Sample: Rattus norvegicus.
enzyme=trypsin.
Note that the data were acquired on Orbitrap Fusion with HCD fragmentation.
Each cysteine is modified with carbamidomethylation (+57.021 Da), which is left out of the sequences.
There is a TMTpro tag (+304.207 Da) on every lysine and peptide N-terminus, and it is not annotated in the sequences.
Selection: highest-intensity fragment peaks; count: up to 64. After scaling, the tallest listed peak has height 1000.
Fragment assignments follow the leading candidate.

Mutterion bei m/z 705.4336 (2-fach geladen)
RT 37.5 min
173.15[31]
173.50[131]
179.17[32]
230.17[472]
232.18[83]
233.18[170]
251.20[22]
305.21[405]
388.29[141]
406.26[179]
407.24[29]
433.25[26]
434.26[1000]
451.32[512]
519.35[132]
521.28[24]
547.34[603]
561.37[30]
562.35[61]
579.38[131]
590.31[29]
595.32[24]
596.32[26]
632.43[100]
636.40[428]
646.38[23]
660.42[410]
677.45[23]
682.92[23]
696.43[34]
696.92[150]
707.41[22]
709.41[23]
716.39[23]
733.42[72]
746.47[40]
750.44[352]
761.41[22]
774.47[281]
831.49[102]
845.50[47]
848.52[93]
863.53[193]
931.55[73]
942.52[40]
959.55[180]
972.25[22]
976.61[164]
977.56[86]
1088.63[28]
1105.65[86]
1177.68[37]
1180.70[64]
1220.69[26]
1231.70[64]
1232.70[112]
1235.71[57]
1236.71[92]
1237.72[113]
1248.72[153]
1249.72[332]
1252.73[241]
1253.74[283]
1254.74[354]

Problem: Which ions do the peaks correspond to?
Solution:
451.32: y1 +K
579.38: y2 +Q
636.40: y3 +G
750.44: y4 +N
863.53: y5 +L
976.61: y6 +L
434.26: b1 +E
547.34: b2 +L
660.42: b3 +L
774.47: b4 +N
831.49: b5 +G
959.55: b6 +Q
561.37: y2-H2O
562.35: y2-NH3
733.42: y4-NH3
942.52: b6-NH3
406.26: a1
519.35: a2
632.43: a3
746.47: a4
931.55: a6
696.43: parent-H2O²⁺
696.92: parent-NH3²⁺
305.21: whole tag

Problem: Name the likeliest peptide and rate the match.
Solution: ELLNGQK
Match probability: 99%

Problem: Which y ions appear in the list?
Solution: y1, y2, y3, y4, y5 and y6.

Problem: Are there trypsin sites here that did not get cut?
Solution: No site was missed.

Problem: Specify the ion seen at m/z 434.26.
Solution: m/z 434.26 is assigned as b1, that is, the first residue (E), charge 1+.

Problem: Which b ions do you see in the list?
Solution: b1, b2, b3, b4, b5 and b6.